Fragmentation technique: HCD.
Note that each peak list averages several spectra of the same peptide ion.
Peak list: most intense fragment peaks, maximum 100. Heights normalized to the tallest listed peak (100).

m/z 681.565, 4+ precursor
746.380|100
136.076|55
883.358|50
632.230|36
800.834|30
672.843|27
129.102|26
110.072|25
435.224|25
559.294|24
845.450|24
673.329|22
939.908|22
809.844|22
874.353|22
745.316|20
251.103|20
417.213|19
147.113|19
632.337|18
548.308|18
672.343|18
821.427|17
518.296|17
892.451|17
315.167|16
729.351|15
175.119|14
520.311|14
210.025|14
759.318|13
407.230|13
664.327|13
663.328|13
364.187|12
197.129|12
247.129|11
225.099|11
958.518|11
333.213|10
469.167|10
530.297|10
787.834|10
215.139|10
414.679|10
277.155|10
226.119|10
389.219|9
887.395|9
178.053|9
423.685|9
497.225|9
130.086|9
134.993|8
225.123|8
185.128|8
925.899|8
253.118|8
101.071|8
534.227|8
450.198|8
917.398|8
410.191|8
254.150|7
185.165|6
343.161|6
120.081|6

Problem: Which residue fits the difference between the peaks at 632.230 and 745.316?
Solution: The step is 113.086; leucine or isoleucine (L/I) has residue mass 113.084 and matches it.

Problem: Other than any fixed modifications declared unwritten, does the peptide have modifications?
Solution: Yes. To report: oxidation on M15.

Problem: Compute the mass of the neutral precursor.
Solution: Taking the proton mass 1.00728 off the m/z and then multiplying by 4 gives 2722.231 Da.

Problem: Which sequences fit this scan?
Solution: HSEDYITAYAHNDTM[+15.9949]LVNNGQSVK, 0.99

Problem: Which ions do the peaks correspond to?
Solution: y1 147.113; y3 333.213; y5 518.296; y6 632.337; y7 746.380; y8 845.450; b2 225.099; b4 469.167; b5 632.230; b6 745.316; b7²⁺ 423.685; b8 917.398; b13²⁺ 759.318; b14²⁺ 809.844; b15²⁺ 883.358; b16²⁺ 939.908; y1-H2O 129.102; y1-NH3 130.086; y7-NH3 729.351; b7-H2O²⁺ 414.679; b8-H2O²⁺ 450.198; b14-H2O²⁺ 800.834; b15-H2O²⁺ 874.353; int IT-H2O 197.129; int IT 215.139; int YI 277.155; int QSV 315.167; imm Q 101.071; imm H 110.072; imm Y 136.076

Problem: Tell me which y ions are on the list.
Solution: y1, y3, y5, y6, y7 and y8.

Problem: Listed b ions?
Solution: b2, b4, b5, b6, b7, b8, b13, b14, b15 and b16.

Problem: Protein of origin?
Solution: Uncharacterized lipoprotein YgeR (ygeR, Q46798), residues 184 to 207.

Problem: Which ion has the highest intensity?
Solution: The ion y7 gives the peak at m/z 746.380; it corresponds to the last 7 residues (NNGQSVK), charge 1+.